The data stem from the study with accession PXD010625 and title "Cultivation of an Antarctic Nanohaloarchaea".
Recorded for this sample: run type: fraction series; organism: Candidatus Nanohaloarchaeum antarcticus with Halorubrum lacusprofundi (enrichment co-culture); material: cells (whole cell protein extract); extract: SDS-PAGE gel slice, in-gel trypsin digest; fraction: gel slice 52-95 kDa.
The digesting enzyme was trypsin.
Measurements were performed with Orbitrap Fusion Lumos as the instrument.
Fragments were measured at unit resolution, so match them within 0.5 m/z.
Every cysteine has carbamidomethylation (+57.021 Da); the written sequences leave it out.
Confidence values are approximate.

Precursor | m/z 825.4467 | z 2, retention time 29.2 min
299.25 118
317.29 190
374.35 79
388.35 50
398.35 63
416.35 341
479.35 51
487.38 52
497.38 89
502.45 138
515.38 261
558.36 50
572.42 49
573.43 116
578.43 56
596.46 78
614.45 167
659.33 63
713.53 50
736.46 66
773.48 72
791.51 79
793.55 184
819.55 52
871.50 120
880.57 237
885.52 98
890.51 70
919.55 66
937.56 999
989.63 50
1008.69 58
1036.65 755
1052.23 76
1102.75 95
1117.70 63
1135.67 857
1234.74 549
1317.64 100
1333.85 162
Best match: STQVVVVGSGYAGAGAVK, probability 99%
PTMs: none; Error: +0.2 ppm; Explained intensity: 83%
Assigned peaks: y11 = 937.56, y13 = 1135.67, y12 = 1036.65, y14 = 1234.74, b4 = 416.35, b5 = 515.38, y10 = 880.57, b3 or y3 = 317.29, y9 = 793.55, b6 = 614.45, y15 = 1333.85, y6 = 502.45, b3-H2O = 299.25, y7 = 573.43, b5-H2O = 497.38, y4 = 374.35, b6-H2O = 596.46, y8 = 736.46, y11-H2O = 919.55, y13-H2O = 1117.70, b4-H2O = 398.35, a5 = 487.38, a4 = 388.35, b7 = 713.53